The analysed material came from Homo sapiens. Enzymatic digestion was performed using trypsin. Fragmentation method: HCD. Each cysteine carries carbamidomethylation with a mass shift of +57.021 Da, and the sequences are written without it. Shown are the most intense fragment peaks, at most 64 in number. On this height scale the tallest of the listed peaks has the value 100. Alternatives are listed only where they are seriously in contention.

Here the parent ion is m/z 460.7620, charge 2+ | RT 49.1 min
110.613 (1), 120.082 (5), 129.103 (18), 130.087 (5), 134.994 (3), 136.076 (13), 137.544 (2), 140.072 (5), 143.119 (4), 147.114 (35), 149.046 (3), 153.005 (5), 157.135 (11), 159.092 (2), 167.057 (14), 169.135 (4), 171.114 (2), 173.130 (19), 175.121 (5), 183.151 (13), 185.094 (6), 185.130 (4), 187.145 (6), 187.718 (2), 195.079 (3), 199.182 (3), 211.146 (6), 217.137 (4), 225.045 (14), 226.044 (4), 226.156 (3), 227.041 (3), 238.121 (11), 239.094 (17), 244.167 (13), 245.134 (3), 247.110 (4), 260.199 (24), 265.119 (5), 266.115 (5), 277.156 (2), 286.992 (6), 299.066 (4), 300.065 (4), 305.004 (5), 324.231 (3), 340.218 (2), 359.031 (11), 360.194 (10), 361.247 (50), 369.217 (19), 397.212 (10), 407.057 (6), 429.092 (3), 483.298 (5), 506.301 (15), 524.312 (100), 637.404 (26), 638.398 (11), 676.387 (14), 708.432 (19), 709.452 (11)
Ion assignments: [(147.114, "y1 +K"), (260.199, "y2 +L"), (361.247, "y3 +T"), (524.312, "y4 +Y"), (637.404, "y5 +L"), (708.432, "y6 +A"), (397.212, "b4"), (129.103, "y1-H2O"), (130.087, "y1-NH3"), (506.301, "y4-H2O"), (195.079, "b2-H2O"), (266.115, "b3-H2O"), (185.094, "a2"), (369.217, "a4"), (157.135, "int AL-CO"), (185.130, "int AL"), (247.110, "int YT-H2O"), (265.119, "int YT"), (277.156, "int LY"), (136.076, "Y immonium")]
Call: [Gln->pyro-Glu]-QTALYTLK
Estimated probability: 0.99
Modifications: cyclisation to pyroglutamate on the N-terminus | Chemical formula: C43H69N9O13 | Monoisotopic mass: 919.5015 Da | Intensity explained: 58% | Backbone bonds with an ion: 6 of 7 | Measured neutral mass: 919.509 Da | Residues whose order the peaks leave open: Q1-T2